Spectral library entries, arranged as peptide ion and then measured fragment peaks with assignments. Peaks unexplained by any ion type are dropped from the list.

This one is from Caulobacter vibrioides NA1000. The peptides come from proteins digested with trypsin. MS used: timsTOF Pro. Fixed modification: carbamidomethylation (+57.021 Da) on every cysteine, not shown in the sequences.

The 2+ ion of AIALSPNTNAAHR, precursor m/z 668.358
1. 254.148 : 6 ALS-H2O internal
2. 256.164 : 16 b3
3. 272.160 : 6 ALS internal
4. 383.185 : 3 y7-H2O^2
5. 383.210 : 3 y3
6. 440.730 : 12 y8^2
7. 456.282 : 9 b5
8. 540.774 : 3 y10^2
9. 567.287 : 8 y11-H2O^2
10. 659.350 : 7 prec-H2O^2
11. 783.386 : 6 y7
12. 880.433 : 100 y8
13. 950.453 : 4 y9-NH3
14. 953.503 : 4 b10
15. 967.467 : 90 y9
16. 1080.548 : 3 y10
17. 1151.588 : 32 y11
Confidence: 0.99

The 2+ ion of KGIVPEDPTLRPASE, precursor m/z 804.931
1. 299.211 : 13 b3
2. 370.281 : 29 a4
3. 380.265 : 8 b4-H2O
4. 398.273 : 100 b4
5. 559.275 : 11 y5
6. 596.379 : 7 a6
7. 624.374 : 11 b6
8. 687.893 : 8 b13^2
9. 739.396 : 58 b7
10. 870.467 : 47 y8
11. 985.495 : 8 y9
12. 1114.530 : 8 y10
13. 1211.588 : 65 y11
Confidence: 0.99

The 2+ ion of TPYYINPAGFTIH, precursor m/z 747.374
1. 269.158 : 4 y2
2. 362.170 : 7 b3
3. 424.185 : 4 PYY internal
4. 525.233 : 9 b4
5. 638.313 : 11 b5
6. 738.865 : 5 prec-NH3^2
7. 742.389 : 16 y7
8. 832.385 : 9 b7-NH3
9. 856.439 : 17 y8
10. 1392.693 : 20 y12
11. 1493.740 : 100 prec
Confidence: 0.99